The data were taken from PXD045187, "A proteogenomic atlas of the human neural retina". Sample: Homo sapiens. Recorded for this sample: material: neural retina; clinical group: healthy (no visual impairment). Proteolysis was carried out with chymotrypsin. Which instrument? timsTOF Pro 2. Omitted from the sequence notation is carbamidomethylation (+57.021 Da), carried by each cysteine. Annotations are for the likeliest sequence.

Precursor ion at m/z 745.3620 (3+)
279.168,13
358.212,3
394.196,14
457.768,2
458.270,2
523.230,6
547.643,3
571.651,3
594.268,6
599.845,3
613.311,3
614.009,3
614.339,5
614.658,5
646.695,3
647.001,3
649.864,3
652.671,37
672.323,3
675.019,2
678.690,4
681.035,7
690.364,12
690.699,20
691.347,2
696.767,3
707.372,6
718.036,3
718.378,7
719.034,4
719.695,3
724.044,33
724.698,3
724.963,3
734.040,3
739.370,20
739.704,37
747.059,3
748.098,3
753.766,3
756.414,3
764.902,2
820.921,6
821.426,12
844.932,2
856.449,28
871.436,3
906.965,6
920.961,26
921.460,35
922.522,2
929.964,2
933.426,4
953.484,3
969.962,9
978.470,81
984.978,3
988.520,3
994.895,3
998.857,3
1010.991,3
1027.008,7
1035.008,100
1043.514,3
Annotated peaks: 649.864: b11++ | 707.372: b12++ +D | 820.921: b14++ +NL | 856.449: b15++ +A | 920.961: b16++ +E | 978.470: b17++ +D | 1035.008: b18++ +I | 969.962: b17-NH3++ | 739.370: precursor-H2O+++ | 739.704: precursor-NH3+++ | 821.426: b14++ iso1 | 921.460: b16++ iso1
Likeliest peptide: TNDKARVEVERDNLAEDIM[Oxidation] 65%
Observed mass: 2233.064 Da